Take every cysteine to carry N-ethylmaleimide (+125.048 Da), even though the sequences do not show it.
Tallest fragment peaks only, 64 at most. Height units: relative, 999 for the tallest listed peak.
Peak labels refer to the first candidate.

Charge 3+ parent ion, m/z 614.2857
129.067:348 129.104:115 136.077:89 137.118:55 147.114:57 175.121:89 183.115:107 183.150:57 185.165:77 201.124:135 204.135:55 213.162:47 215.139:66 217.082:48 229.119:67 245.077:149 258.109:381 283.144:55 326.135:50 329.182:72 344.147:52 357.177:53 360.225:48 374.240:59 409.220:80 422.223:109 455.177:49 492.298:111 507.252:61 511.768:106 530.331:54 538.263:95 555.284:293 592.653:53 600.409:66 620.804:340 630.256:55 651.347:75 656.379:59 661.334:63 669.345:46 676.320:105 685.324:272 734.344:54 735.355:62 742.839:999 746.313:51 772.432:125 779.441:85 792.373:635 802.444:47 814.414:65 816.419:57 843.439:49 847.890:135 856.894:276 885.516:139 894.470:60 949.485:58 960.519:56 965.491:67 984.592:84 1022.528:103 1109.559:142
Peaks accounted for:
b2	129.07
y1	175.12
int(EV-28)	201.12
int(ES)	217.08
int(EV)	229.12
int(DE)	245.08
b3	258.11
int(EVD-18)	326.14
a4	329.18
int(EVD)	344.15
b4	357.18
y3	409.22
y9^2+	511.77
y4	538.26
y10^2+	555.28
y11^2+	620.80
y5	651.35
y12-18^2+	676.32
y12^2+	685.32
y13^2+	742.84
y6	779.44
y14^2+	792.37
y15-18^2+	847.89
y15^2+	856.89
y7	894.47
y9	1022.53
y10	1109.56
Shortlist:
- GAEVDEMSGADKLESFR (confidence 99%)
Chemical formula: C76H121N21O30S
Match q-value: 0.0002
Protein: Xaa-Pro aminopeptidase ApepP (ApepP, Q9VJG0)
Organism: Drosophila melanogaster
Order not fixed by the main ion series: G1-A2, G9-A10, S15-F16

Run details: Organism(s): Drosophila melanogaster. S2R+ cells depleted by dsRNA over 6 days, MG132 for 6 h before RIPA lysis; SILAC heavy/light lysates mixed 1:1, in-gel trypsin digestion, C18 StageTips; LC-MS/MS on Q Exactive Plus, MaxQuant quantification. The peptides come from proteins digested with trypsin. Fragment spectra were generated by HCD and measured on Q Exactive Plus.